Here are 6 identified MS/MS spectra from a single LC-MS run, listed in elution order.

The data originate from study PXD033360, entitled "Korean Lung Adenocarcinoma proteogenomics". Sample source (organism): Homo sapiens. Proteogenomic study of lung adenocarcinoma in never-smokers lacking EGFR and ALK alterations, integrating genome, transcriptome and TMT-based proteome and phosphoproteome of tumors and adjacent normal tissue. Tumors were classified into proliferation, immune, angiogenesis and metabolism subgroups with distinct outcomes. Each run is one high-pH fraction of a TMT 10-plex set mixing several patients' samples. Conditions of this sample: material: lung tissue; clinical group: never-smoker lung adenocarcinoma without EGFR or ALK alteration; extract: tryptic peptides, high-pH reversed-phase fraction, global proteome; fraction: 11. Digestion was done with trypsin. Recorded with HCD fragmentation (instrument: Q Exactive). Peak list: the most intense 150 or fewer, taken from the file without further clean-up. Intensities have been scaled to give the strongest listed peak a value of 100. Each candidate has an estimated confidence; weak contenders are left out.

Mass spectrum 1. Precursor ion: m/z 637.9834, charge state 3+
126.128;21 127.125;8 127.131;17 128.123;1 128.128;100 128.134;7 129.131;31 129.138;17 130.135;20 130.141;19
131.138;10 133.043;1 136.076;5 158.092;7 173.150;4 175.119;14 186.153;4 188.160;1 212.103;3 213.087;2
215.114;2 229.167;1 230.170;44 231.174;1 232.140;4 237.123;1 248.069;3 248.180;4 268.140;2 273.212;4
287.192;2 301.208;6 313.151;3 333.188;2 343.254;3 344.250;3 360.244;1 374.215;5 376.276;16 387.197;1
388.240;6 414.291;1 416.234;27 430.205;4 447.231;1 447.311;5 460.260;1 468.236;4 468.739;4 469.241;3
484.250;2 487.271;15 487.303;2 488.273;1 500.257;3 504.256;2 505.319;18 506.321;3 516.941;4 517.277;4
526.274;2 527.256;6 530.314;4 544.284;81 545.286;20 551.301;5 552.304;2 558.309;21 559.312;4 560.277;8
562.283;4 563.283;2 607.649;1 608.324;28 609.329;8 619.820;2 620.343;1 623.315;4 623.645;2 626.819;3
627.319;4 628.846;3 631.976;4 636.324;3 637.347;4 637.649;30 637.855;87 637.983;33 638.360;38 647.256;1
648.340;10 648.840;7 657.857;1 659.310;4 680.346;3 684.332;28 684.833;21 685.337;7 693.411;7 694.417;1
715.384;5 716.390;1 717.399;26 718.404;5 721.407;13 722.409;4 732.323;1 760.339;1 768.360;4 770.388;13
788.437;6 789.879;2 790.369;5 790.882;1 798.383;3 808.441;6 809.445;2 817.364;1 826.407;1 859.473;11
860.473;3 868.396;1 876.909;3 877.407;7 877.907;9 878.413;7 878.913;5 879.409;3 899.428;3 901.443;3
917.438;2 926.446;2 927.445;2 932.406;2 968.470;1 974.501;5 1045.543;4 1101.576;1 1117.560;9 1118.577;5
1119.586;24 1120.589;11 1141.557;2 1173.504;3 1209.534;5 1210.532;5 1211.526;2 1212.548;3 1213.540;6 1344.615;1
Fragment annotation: 175.119 -> y_1 | 232.140 -> y_2 | 333.188 -> y_3 | 447.231 -> y_4 | 544.284 -> y_5 | 659.310 -> y_6 | 287.192 -> b_1 | 388.240 -> b_2 | 551.301 -> b_3 | 608.324 -> b_4 | 721.407 -> b_5 | 808.441 -> b_6 | 968.470 -> b_7 | 626.819 -> b_9^2+ | 684.332 -> b_10^2+ | 789.879 -> b_12^2+ | 158.092 -> y_1-NH3 | 215.114 -> y_2-NH3 | 430.205 -> y_4-NH3 | 526.274 -> y_5-H2O | 527.256 -> y_5-NH3 | 798.383 -> y_7-NH3 | 926.446 -> y_8-NH3 | 1173.504 -> y_10-NH3 | 360.244 -> a_2 | 693.411 -> a_5 | 631.976 -> precursor-NH3^3+ | 637.649 -> precursor^3+ | 313.151 -> int PNT | 133.043 -> immonium C(cam) | 136.076 -> immonium Y | 230.170 -> whole tag | 126.128 -> reporter | 127.125 -> reporter | 127.131 -> reporter | 128.123 -> reporter | 128.128 -> reporter | 128.134 -> reporter | 129.131 -> reporter | 129.138 -> reporter | 130.135 -> reporter | 130.141 -> reporter | 131.138 -> reporter | 231.174 -> whole tag M+1 | 545.286 -> y_5 M+1 | 552.304 -> b_3 M+1 | 609.329 -> b_4 M+1 | 627.319 -> b_9^2+ M+1 | 637.983 -> precursor^3+ M+1 | 684.833 -> b_10^2+ M+1 | 685.337 -> b_10^2+ M+2 | 694.417 -> a_5 M+1 | 722.409 -> b_5 M+1 | 809.445 -> b_6 M+1 | 927.445 -> y_8-NH3 M+1
Possible peptides:
1. [TMT6plex]-GTYGLSC[Carbamidomethyl]QRDPNTGR with an M+1 precursor: 0.99
Elemental formula: C75[13C]4H128N25[15N]O27S
Organism: Homo sapiens
Measured neutral mass: 1910.928 Da (M+1 peak)
Residues the ladder does not order: Q8-R9

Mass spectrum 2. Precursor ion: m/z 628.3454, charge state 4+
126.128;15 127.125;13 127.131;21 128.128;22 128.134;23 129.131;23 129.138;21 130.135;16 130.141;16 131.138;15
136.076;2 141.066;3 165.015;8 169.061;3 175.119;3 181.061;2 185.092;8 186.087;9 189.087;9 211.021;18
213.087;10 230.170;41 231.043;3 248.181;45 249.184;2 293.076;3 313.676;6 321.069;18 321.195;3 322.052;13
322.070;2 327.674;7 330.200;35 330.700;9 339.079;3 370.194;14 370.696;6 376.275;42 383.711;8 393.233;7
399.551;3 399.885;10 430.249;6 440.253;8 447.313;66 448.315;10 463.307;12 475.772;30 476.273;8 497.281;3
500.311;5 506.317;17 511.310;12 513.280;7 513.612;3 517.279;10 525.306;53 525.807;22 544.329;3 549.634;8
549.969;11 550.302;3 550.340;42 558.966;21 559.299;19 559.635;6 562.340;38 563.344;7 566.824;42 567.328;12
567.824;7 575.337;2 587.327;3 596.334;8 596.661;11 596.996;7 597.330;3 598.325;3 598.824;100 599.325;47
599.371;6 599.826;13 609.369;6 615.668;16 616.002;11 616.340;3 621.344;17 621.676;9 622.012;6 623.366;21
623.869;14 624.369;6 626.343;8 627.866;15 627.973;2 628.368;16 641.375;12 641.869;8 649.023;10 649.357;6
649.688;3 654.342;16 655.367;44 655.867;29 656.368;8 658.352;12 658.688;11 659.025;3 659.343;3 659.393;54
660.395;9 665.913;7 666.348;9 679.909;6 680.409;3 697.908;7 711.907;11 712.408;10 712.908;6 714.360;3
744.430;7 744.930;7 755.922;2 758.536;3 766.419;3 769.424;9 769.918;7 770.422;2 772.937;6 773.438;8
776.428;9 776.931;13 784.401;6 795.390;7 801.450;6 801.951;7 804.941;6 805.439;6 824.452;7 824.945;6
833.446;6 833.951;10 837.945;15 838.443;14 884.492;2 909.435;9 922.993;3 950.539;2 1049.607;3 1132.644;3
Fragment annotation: 376.275 -> y_1 | 447.313 -> y_2 | 562.340 -> y_3 | 659.393 -> y_4 | 330.200 -> y_4^2+ | 773.438 -> y_5 | 500.311 -> b_2 | 766.419 -> b_4 | 383.711 -> b_4^2+ | 440.253 -> b_5^2+ | 950.539 -> b_6 | 475.772 -> b_6^2+ | 1049.607 -> b_7 | 525.306 -> b_7^2+ | 598.824 -> b_8^2+ | 399.551 -> b_8^3+ | 655.367 -> b_9^2+ | 711.907 -> b_10^2+ | 776.428 -> b_11^2+ | 804.941 -> b_12^2+ | 833.446 -> b_13^2+ | 544.329 -> y_3-H2O | 321.195 -> y_4-H2O^2+ | 1132.644 -> b_8-CH4SO | 824.452 -> b_13-H2O^2+ | 185.092 -> int PD-CO | 186.087 -> int AN | 213.087 -> int PD | 230.170 -> whole tag | 126.128 -> reporter | 127.125 -> reporter | 127.131 -> reporter | 128.128 -> reporter | 128.134 -> reporter | 129.131 -> reporter | 129.138 -> reporter | 130.135 -> reporter | 130.141 -> reporter | 131.138 -> reporter | 330.700 -> y_4^2+ M+1 | 399.885 -> b_8^3+ M+1 | 448.315 -> y_2 M+1 | 476.273 -> b_6^2+ M+1 | 525.807 -> b_7^2+ M+1 | 563.344 -> y_3 M+1 | 599.325 -> b_8^2+ M+1 | 599.826 -> b_8^2+ M+2 | 655.867 -> b_9^2+ M+1 | 656.368 -> b_9^2+ M+2 | 660.395 -> y_4 M+1 | 712.408 -> b_10^2+ M+1 | 712.908 -> b_10^2+ M+2 | 776.931 -> b_11^2+ M+1 | 805.439 -> b_12^2+ M+1 | 833.951 -> b_13^2+ M+1
Possible peptides:
1. [TMT6plex]-NRHEIAVM[Oxidation]LLEGGANPDAK[TMT6plex] with an M+1 precursor: 0.99
Elemental formula: C102[13C]8H183N29[15N]2O33S
Organism: Homo sapiens
Measured neutral mass: 2509.352 Da (M+1 peak)
Residues the ladder does not order: N1-R2, H3-E4

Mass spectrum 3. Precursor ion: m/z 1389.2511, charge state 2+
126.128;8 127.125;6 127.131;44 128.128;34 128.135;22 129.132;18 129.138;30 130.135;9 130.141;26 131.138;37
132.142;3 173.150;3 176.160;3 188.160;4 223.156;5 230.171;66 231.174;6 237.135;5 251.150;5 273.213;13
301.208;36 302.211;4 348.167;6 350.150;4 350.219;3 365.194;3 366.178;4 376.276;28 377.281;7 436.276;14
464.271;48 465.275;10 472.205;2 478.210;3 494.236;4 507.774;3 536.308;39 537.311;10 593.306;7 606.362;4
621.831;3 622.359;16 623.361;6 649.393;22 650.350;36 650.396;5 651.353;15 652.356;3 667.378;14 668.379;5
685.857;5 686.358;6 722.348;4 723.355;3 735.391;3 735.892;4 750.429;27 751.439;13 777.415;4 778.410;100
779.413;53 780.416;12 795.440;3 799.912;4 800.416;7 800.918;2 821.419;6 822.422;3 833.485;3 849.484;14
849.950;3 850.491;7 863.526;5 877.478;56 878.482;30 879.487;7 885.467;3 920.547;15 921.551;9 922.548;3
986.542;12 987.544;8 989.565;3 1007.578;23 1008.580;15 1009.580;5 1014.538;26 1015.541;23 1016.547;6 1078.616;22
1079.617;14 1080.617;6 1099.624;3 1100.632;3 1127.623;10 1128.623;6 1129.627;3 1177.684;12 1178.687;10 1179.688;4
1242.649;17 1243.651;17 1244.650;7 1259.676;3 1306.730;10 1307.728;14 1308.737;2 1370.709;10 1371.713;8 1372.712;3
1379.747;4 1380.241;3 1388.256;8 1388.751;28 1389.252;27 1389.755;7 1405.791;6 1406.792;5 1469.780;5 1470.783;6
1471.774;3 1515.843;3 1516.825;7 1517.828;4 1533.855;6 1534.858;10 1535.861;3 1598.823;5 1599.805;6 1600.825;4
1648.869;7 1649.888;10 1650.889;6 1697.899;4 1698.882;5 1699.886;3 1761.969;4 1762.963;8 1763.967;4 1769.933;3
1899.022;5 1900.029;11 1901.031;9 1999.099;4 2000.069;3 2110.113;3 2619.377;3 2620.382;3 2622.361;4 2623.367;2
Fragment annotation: 376.276 -> y_1 | 536.308 -> y_2 | 649.393 -> y_3 | 863.526 -> y_5 | 920.547 -> y_6 | 1007.578 -> y_7 | 1078.616 -> y_8 | 1177.684 -> y_9 | 1306.730 -> y_10 | 1405.791 -> y_11 | 1533.855 -> y_12 | 1648.869 -> y_13 | 1761.969 -> y_14 | 1899.022 -> y_15 | 301.208 -> b_1 | 464.271 -> b_2 | 650.350 -> b_3 | 778.410 -> b_4 | 877.478 -> b_5 | 1014.538 -> b_6 | 1127.623 -> b_7 | 1242.649 -> b_8 | 1370.709 -> b_9 | 1469.780 -> b_10 | 735.391 -> b_10^2+ | 1598.823 -> b_11 | 799.912 -> b_11^2+ | 1697.899 -> b_12 | 989.565 -> y_7-H2O | 1515.843 -> y_12-H2O | 1516.825 -> y_12-NH3 | 273.213 -> a_1 | 436.276 -> a_2 | 622.359 -> a_3 | 849.484 -> a_5 | 986.542 -> a_6 | 1099.624 -> a_7 | 1379.747 -> precursor-NH3^2+ | 1388.256 -> precursor^2+ | 223.156 -> int HL-CO | 237.135 -> int VH | 251.150 -> int HL | 350.150 -> int YW | 350.219 -> int VHL | 365.194 -> int QVH | 366.178 -> int HLD | 472.205 -> int DQVE | 478.210 -> int YWQ | 494.236 -> int HLDQ | 230.171 -> whole tag | 126.128 -> reporter | 127.125 -> reporter | 127.131 -> reporter | 128.128 -> reporter | 128.135 -> reporter | 129.132 -> reporter | 129.138 -> reporter | 130.135 -> reporter | 130.141 -> reporter | 131.138 -> reporter | 132.142 -> reporter M+1 | 231.174 -> whole tag M+1 | 302.211 -> b_1 M+1 | 377.281 -> y_1 M+1 | 465.275 -> b_2 M+1 | 537.311 -> y_2 M+1 | 623.361 -> a_3 M+1 | 650.396 -> y_3 M+1 | 651.353 -> b_3 M+1 | 652.356 -> b_3 M+2 | 735.892 -> b_10^2+ M+1 | 779.413 -> b_4 M+1 | 780.416 -> b_4 M+2 | 800.416 -> b_11^2+ M+1 | 800.918 -> b_11^2+ M+2 | 850.491 -> a_5 M+1 | 878.482 -> b_5 M+1 | 879.487 -> b_5 M+2 | 921.551 -> y_6 M+1 | 922.548 -> y_6 M+2 | 987.544 -> a_6 M+1 | 1008.580 -> y_7 M+1 | 1009.580 -> y_7 M+2 | 1015.541 -> b_6 M+1 | 1016.547 -> b_6 M+2 | 1079.617 -> y_8 M+1 | 1080.617 -> y_8 M+2 | 1100.632 -> a_7 M+1 | 1128.623 -> b_7 M+1 | 1129.627 -> b_7 M+2 | 1178.687 -> y_9 M+1 | 1179.688 -> y_9 M+2 | 1243.651 -> b_8 M+1 | 1244.650 -> b_8 M+2 | 1307.728 -> y_10 M+1 | 1308.737 -> y_10 M+2 | 1371.713 -> b_9 M+1 | 1372.712 -> b_9 M+2 | 1380.241 -> precursor-NH3^2+ M+1 | 1388.751 -> precursor^2+ M+1 | 1389.252 -> precursor^2+ M+2 | 1389.755 -> precursor^2+ M+3 | 1406.792 -> y_11 M+1 | 1470.783 -> b_10 M+1 | 1471.774 -> b_10 M+2 | 1517.828 -> y_12-NH3 M+1 | 1534.858 -> y_12 M+1 | 1535.861 -> y_12 M+2 | 1762.963 -> y_14 M+1 | 1763.967 -> y_14 M+2 | 1900.029 -> y_15 M+1 | 1901.031 -> y_15 M+2
Possible peptides:
1. [TMT6plex]-AYWQVHLDQVEVASGLTLC[Carbamidomethyl]K[TMT6plex] with an M+2 precursor: 0.99
Elemental formula: C120[13C]8H201N29[15N]2O35S
Organism: Homo sapiens
Measured neutral mass: 2776.488 Da (M+2 peak)
Residues the ladder does not order: L16-T17

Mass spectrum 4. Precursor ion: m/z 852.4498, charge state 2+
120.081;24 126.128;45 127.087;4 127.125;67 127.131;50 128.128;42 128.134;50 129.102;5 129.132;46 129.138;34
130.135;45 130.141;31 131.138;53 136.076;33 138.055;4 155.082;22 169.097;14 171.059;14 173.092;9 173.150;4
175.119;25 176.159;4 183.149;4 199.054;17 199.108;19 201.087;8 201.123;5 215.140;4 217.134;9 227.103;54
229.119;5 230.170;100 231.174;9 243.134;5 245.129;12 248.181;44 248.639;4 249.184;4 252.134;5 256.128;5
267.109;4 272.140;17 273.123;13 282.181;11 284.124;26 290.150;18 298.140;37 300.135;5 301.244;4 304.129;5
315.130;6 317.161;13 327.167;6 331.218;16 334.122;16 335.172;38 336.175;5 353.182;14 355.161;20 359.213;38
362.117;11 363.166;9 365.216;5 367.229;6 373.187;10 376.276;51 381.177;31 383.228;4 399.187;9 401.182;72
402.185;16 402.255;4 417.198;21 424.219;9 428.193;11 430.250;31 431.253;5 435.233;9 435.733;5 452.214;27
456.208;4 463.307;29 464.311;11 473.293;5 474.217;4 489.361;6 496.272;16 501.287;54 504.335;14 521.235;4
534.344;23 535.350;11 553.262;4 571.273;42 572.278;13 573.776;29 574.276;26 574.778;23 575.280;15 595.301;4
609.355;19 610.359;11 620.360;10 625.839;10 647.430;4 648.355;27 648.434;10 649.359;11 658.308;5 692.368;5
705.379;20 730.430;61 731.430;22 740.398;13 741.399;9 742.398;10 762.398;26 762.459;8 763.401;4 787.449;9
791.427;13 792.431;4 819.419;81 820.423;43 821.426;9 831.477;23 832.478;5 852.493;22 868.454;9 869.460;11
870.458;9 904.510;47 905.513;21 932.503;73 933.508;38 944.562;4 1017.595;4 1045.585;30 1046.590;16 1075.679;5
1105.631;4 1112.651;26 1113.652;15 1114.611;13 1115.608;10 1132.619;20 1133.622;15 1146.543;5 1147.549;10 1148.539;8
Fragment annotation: 417.198 -> y_4 | 474.217 -> y_5 | 571.273 -> y_6 | 658.308 -> y_7 | 359.213 -> b_1 | 430.250 -> b_2 | 501.287 -> b_3 | 648.355 -> b_4 | 705.379 -> b_5 | 762.398 -> b_6 | 819.419 -> b_7 | 932.503 -> b_8 | 1045.585 -> b_9 | 1132.619 -> b_10 | 173.092 -> y_2-H2O | 399.187 -> y_4-H2O | 456.208 -> y_5-H2O | 553.262 -> y_6-H2O | 1114.611 -> b_10-H2O | 331.218 -> a_1 | 402.255 -> a_2 | 473.293 -> a_3 | 620.360 -> a_4 | 791.427 -> a_7 | 904.510 -> a_8 | 1017.595 -> a_9 | 252.134 -> int PGP | 284.124 -> int GPE | 290.150 -> int AAF | 298.140 -> int PEA | 355.161 -> int GPEA | 381.177 -> int PGPE | 452.214 -> int PGPEA | 120.081 -> immonium F | 230.170 -> whole tag | 126.128 -> reporter | 127.125 -> reporter | 127.131 -> reporter | 128.128 -> reporter | 128.134 -> reporter | 129.132 -> reporter | 129.138 -> reporter | 130.135 -> reporter | 130.141 -> reporter | 131.138 -> reporter | 231.174 -> whole tag M+1 | 431.253 -> b_2 M+1 | 572.278 -> y_6 M+1 | 649.359 -> b_4 M+1 | 763.401 -> b_6 M+1 | 792.431 -> a_7 M+1 | 820.423 -> b_7 M+1 | 821.426 -> b_7 M+2 | 905.513 -> a_8 M+1 | 933.508 -> b_8 M+1 | 1046.590 -> b_9 M+1 | 1115.608 -> b_10-H2O M+1 | 1133.622 -> b_10 M+1
Possible peptides:
1. [TMT6plex]-EAAFGGGLLSPGPEAT with an M+1 precursor: 0.99
Elemental formula: C73[13C]4H120N17[15N]O25
Organism: Homo sapiens
Measured neutral mass: 1702.885 Da (M+1 peak)
Residues the ladder does not order: P13-T16

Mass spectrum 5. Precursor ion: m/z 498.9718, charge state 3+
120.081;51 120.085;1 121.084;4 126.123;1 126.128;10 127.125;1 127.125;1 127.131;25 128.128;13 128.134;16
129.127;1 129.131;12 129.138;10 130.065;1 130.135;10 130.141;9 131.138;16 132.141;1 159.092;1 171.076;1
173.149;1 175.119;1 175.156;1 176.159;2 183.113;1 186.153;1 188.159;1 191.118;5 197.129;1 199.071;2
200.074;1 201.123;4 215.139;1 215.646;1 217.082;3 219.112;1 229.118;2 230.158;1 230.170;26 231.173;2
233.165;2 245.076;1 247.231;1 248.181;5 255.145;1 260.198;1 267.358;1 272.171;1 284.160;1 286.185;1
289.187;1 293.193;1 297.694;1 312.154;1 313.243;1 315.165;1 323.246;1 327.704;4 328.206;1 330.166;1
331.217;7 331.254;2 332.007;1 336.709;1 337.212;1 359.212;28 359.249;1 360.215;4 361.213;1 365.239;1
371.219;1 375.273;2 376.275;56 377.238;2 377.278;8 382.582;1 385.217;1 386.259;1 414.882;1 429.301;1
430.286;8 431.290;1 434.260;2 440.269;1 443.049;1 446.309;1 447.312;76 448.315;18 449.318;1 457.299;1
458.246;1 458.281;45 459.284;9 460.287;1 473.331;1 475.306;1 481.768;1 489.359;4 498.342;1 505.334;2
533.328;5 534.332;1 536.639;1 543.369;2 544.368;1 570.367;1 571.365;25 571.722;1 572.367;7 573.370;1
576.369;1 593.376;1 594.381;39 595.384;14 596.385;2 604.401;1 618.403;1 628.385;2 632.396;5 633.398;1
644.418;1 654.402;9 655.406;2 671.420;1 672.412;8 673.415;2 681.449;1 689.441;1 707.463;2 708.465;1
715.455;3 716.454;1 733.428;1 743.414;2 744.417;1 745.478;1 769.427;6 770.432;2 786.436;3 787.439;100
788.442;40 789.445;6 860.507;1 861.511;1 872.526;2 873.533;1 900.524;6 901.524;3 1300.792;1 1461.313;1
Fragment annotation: 376.275 -> y_1 | 447.312 -> y_2 | 594.381 -> y_3 | 297.694 -> y_3^2+ | 707.463 -> y_4 | 359.212 -> b_1 | 458.281 -> b_2 | 571.365 -> b_3 | 672.412 -> b_4 | 787.439 -> b_5 | 900.524 -> b_6 | 359.249 -> y_1-NH3 | 429.301 -> y_2-H2O | 215.646 -> y_2-NH3^2+ | 576.369 -> y_3-H2O | 440.269 -> b_2-H2O | 654.402 -> b_4-H2O | 769.427 -> b_5-H2O | 331.217 -> a_1 | 430.286 -> a_2 | 543.369 -> a_3 | 644.418 -> a_4 | 872.526 -> a_6 | 191.118 -> int FA-CO | 197.129 -> int LT-H2O | 199.071 -> int TD-H2O | 201.123 -> int DI-CO | 215.139 -> int LT | 217.082 -> int TD | 219.112 -> int FA | 229.118 -> int DI | 312.154 -> int LTD-H2O | 330.166 -> int LTD | 120.081 -> immonium F | 230.170 -> whole tag | 126.123 -> reporter | 126.128 -> reporter | 127.125 -> reporter | 127.125 -> reporter | 127.131 -> reporter | 128.128 -> reporter | 128.134 -> reporter | 129.127 -> reporter | 129.131 -> reporter | 129.138 -> reporter | 130.135 -> reporter | 130.141 -> reporter | 131.138 -> reporter | 121.084 -> immonium F M+1 | 132.141 -> reporter M+1 | 200.074 -> int TD-H2O M+1 | 231.173 -> whole tag M+1 | 360.215 -> b_1 M+1 | 377.278 -> y_1 M+1 | 431.290 -> a_2 M+1 | 448.315 -> y_2 M+1 | 449.318 -> y_2 M+2 | 459.284 -> b_2 M+1 | 460.287 -> b_2 M+2 | 544.368 -> a_3 M+1 | 572.367 -> b_3 M+1 | 573.370 -> b_3 M+2 | 595.384 -> y_3 M+1 | 596.385 -> y_3 M+2 | 655.406 -> b_4-H2O M+1 | 673.415 -> b_4 M+1 | 708.465 -> y_4 M+1 | 770.432 -> b_5-H2O M+1 | 788.442 -> b_5 M+1 | 789.445 -> b_5 M+2 | 873.533 -> a_6 M+1 | 901.524 -> b_6 M+1
Possible peptides:
1. [TMT6plex]-EVLTDIFAK[TMT6plex] with an M+1 precursor: 0.99
Elemental formula: C64[13C]8H118N12[15N]2O19
Organism: Homo sapiens
Measured neutral mass: 1493.894 Da (M+1 peak)
Residues the ladder does not order: none

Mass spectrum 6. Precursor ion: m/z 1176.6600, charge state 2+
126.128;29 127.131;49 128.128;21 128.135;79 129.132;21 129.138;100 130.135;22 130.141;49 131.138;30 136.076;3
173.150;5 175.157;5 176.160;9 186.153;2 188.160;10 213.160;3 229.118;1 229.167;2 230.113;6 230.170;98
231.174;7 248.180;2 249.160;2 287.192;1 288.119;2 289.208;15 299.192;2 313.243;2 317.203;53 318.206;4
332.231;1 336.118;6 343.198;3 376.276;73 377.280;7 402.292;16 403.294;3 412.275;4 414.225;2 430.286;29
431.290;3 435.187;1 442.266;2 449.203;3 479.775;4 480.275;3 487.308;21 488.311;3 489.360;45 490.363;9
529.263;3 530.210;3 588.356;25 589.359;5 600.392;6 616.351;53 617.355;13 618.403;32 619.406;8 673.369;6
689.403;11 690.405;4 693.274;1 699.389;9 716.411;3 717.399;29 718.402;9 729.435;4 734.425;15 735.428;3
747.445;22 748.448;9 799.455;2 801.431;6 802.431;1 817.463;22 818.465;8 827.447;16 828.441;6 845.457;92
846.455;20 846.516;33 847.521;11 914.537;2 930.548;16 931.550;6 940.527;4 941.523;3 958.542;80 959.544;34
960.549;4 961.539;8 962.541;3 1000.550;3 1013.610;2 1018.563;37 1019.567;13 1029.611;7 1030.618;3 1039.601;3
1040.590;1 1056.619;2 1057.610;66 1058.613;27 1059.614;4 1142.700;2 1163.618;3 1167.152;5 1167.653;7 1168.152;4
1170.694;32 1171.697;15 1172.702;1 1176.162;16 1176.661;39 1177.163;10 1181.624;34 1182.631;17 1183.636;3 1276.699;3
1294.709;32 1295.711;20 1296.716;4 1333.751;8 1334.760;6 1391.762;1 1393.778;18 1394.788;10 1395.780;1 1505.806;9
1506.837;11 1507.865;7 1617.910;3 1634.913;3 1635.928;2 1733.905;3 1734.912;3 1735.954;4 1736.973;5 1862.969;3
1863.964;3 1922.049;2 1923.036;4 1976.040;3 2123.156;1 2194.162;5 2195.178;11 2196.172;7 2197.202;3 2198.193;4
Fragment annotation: 376.276 -> y_1 | 489.360 -> y_2 | 618.403 -> y_3 | 747.445 -> y_4 | 846.516 -> y_5 | 961.539 -> y_6 | 1018.563 -> y_7 | 1181.624 -> y_8 | 1294.709 -> y_9 | 1393.778 -> y_10 | 1634.913 -> y_12 | 1922.049 -> y_15 | 317.203 -> b_1 | 430.286 -> b_2 | 487.308 -> b_3 | 616.351 -> b_4 | 717.399 -> b_5 | 845.457 -> b_6 | 958.542 -> b_7 | 1057.610 -> b_8 | 1170.694 -> b_9 | 1333.751 -> b_10 | 1505.806 -> b_12 | 1733.905 -> b_14 | 1862.969 -> b_15 | 1976.040 -> b_16 | 600.392 -> y_3-H2O | 729.435 -> y_4-H2O | 1000.550 -> y_7-H2O | 1163.618 -> y_8-H2O | 1276.699 -> y_9-H2O | 412.275 -> b_2-H2O | 699.389 -> b_5-H2O | 827.447 -> b_6-H2O | 940.527 -> b_7-H2O | 1039.601 -> b_8-H2O | 1040.590 -> b_8-NH3 | 289.208 -> a_1 | 402.292 -> a_2 | 588.356 -> a_4 | 689.403 -> a_5 | 817.463 -> a_6 | 930.548 -> a_7 | 1029.611 -> a_8 | 1142.700 -> a_9 | 1167.152 -> precursor-H2O^2+ | 1176.162 -> precursor^2+ | 213.160 -> int LV | 229.118 -> int VE | 230.113 -> int TQ | 288.119 -> int GET | 336.118 -> int YGD | 343.198 -> int TQL | 435.187 -> int YGDV | 442.266 -> int TQLV | 449.203 -> int LYGD | 136.076 -> immonium Y | 230.170 -> whole tag | 126.128 -> reporter | 127.131 -> reporter | 128.128 -> reporter | 128.135 -> reporter | 129.132 -> reporter | 129.138 -> reporter | 130.135 -> reporter | 130.141 -> reporter | 131.138 -> reporter | 231.174 -> whole tag M+1 | 318.206 -> b_1 M+1 | 377.280 -> y_1 M+1 | 403.294 -> a_2 M+1 | 431.290 -> b_2 M+1 | 488.311 -> b_3 M+1 | 490.363 -> y_2 M+1 | 589.359 -> a_4 M+1 | 617.355 -> b_4 M+1 | 619.406 -> y_3 M+1 | 690.405 -> a_5 M+1 | 718.402 -> b_5 M+1 | 748.448 -> y_4 M+1 | 818.465 -> a_6 M+1 | 846.455 -> b_6 M+1 | 847.521 -> y_5 M+1 | 931.550 -> a_7 M+1 | 941.523 -> b_7-H2O M+1 | 959.544 -> b_7 M+1 | 960.549 -> b_7 M+2 | 962.541 -> y_6 M+1 | 1019.567 -> y_7 M+1 | 1030.618 -> a_8 M+1 | 1058.613 -> b_8 M+1 | 1059.614 -> b_8 M+2 | 1167.653 -> precursor-H2O^2+ M+1 | 1168.152 -> precursor-H2O^2+ M+2 | 1171.697 -> b_9 M+1 | 1172.702 -> b_9 M+2 | 1176.661 -> precursor^2+ M+1 | 1177.163 -> precursor^2+ M+2 | 1182.631 -> y_8 M+1 | 1183.636 -> y_8 M+2 | 1295.711 -> y_9 M+1 | 1296.716 -> y_9 M+2 | 1334.760 -> b_10 M+1 | 1394.788 -> y_10 M+1 | 1395.780 -> y_10 M+2 | 1635.928 -> y_12 M+1 | 1734.912 -> b_14 M+1 | 1863.964 -> b_15 M+1 | 1923.036 -> y_15 M+1
Possible peptides:
1. [TMT6plex]-SLGETQLVLYGDVEELK[TMT6plex] with an M+1 precursor: 0.99
Elemental formula: C100[13C]8H177N21[15N]2O34
Organism: Homo sapiens
Measured neutral mass: 2351.305 Da (M+1 peak)
Residues the ladder does not order: none